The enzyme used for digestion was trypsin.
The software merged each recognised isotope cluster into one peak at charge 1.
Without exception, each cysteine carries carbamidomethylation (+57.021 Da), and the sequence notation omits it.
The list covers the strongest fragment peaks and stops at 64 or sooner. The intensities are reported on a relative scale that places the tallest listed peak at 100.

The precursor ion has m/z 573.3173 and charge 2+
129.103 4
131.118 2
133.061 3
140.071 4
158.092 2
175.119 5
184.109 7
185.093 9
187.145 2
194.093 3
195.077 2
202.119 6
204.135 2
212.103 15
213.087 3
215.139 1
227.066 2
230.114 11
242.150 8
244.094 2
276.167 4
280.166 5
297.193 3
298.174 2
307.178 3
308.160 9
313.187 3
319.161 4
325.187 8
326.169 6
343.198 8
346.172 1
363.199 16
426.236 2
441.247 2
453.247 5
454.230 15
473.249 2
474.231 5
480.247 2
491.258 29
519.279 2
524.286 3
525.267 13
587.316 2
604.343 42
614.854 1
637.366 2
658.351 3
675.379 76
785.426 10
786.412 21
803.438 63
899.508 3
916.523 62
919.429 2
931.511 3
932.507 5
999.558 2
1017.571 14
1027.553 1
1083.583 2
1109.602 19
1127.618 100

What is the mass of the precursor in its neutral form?
Computed: 1144.620 Da. Method: (m/z − 1.00728) × 2.

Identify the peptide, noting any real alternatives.
QTLQALQSTR
Conf.: near certain, 99%

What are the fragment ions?
158.092 = y1-NH3, 175.119 = y1, 187.145 = internal-TL-CO, 202.119 = a2, 212.103 = b2-H2O, 213.087 = b2-NH3, 215.139 = internal-TL, 230.114 = b2, 242.150 = internal-LQ, 276.167 = y2, 313.187 = internal-LQA, 325.187 = b3-H2O, 326.169 = b3-NH3, 343.198 = b3, 346.172 = y3-NH3, 363.199 = y3, 441.247 = internal-QALQ, 453.247 = b4-H2O, 454.230 = b4-NH3, 473.249 = y4-H2O, 474.231 = y4-NH3, 491.258 = y4, 524.286 = b5-H2O, 525.267 = b5-NH3, 587.316 = y5-NH3, 604.343 = y5, 637.366 = b6-H2O, 658.351 = y6-NH3, 675.379 = y6, 785.426 = y7-H2O, 786.412 = y7-NH3, 803.438 = y7, 916.523 = y8, 999.558 = y9-H2O, 1017.571 = y9

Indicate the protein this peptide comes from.
Protein argonaute-2-like (LOC113497680, A0A7E5VYF7, Trichoplusia ni), residues 61 to 70.

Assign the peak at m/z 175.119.
m/z 175.119 is due to y1, that is, the last residue (R), charge 1+.

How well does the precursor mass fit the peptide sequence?
Theoretical m/z 573.3173; mass error 0.0 ppm.